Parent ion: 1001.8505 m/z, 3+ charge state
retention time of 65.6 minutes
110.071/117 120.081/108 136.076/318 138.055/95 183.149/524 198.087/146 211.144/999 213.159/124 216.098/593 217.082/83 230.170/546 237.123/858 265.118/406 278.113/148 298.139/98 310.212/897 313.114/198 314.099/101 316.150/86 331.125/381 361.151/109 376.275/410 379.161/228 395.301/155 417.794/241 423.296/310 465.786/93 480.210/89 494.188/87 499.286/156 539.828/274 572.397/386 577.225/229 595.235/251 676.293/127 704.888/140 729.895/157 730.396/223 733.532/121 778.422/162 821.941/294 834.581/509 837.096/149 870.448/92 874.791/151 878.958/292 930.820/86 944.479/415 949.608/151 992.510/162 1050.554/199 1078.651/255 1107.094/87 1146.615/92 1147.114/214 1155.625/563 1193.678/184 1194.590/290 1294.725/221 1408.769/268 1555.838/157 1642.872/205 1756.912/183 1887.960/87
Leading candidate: TYNTDVPLVLMNSFNTDEDTK[TMT6plex]K[TMT6plex], 0.99
Modifications: a TMT 6/10/11-plex tag on K21 and a TMT 6/10/11-plex tag on K22; Error: -0.5 ppm; Share of listed intensity explained: 87%; Backbone bonds with an ion: 19 of 21; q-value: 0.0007; Species: Mus musculus; Order not fixed by the main ion series: T1-Y2, V9-L10
Fragment matches: {"120.081": "imm. F", "136.076": "imm. Y", "183.149": "PL-CO internal", "198.087": "NT-H2O internal", "211.144": "PL internal", "213.159": "LV internal", "216.098": "NT internal", "217.082": "TD internal", "230.170": "whole tag", "237.123": "a2", "265.118": "b2", "278.113": "YN internal", "298.139": "TDV-H2O internal", "310.212": "VPL internal", "313.114": "NTD-H2O internal", "316.150": "TDV internal", "331.125": "NTD internal", "361.151": "b3-H2O", "376.275": "y1", "379.161": "b3", "417.794": "y3(2+)", "423.296": "PLVL internal", "480.210": "b4", "494.188": "YNTD internal", "539.828": "y5(2+)", "577.225": "b5-H2O", "595.235": "b5", "676.293": "b6-H2O", "704.888": "y8(2+)", "733.532": "y2", "778.422": "y9(2+)", "821.941": "y10(2+)", "834.581": "y3", "870.448": "y11-NH3(2+)", "878.958": "y11(2+)", "944.479": "y12(2+)", "949.608": "y4", "992.510": "y13-NH3(2+)", "1050.554": "y14(2+)", "1078.651": "y5", "1107.094": "y15(2+)", "1146.615": "y16-H2O(2+)", "1147.114": "y16-NH3(2+)", "1155.625": "y16(2+)", "1193.678": "y6", "1294.725": "y7", "1408.769": "y8", "1555.838": "y9", "1642.872": "y10", "1756.912": "y11", "1887.960": "y12"}

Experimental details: Derived from Mus musculus. Recorded for this sample: strain: C57BL/6N; sex: male and female mixed in TMT set. Protein cleavage by trypsin. Instrument used: Orbitrap Exploris 240. Fragmentation used: HCD.